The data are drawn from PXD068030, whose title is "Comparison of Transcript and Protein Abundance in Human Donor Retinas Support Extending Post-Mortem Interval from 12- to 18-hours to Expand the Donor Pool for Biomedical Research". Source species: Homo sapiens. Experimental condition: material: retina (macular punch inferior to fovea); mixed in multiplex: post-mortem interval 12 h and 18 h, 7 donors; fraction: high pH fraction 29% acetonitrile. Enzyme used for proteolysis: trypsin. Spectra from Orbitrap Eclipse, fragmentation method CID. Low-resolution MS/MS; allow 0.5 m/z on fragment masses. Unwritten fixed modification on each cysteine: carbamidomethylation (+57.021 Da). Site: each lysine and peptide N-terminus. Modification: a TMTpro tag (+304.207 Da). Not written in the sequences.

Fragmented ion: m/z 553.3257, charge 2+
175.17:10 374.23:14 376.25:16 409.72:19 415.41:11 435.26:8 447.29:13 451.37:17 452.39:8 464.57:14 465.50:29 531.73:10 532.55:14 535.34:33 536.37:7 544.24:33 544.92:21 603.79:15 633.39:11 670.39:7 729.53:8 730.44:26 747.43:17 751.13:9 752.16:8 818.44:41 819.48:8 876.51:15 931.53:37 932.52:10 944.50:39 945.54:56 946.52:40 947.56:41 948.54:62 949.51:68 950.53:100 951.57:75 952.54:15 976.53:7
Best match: AAWNALR [0.99]
PTMs: only the fixed ones
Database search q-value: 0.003
Protein match: Optic atrophy 3 protein (OPA3, Q9H6K4)
Position in protein: 117-123
Protein's organism: Homo sapiens
Residues the ladder does not order: none
Fragment assignments:
175.17 10 y1
374.23 14 ?
376.25 16 b1
409.72 19 ?
415.41 11 ?
435.26 8 ?
447.29 13 b2
451.37 17 ?
452.39 8 ?
464.57 14 ?
465.50 29 ?
531.73 10 ?
532.55 14 ?
535.34 33 ?
536.37 7 ?
544.24 33 precursor-H2O²⁺
544.92 21 ?
603.79 15 ?
633.39 11 b3
670.39 7 ?
729.53 8 b4-H2O
730.44 26 y6
747.43 17 b4
751.13 9 ?
752.16 8 ?
818.44 41 b5
819.48 8 b5 isotope
876.51 15 ?
931.53 37 b6
932.52 10 b6 isotope
944.50 39 ?
945.54 56 ?
946.52 40 ?
947.56 41 ?
948.54 62 ?
949.51 68 ?
950.53 100 ?
951.57 75 ?
952.54 15 ?
976.53 7 ?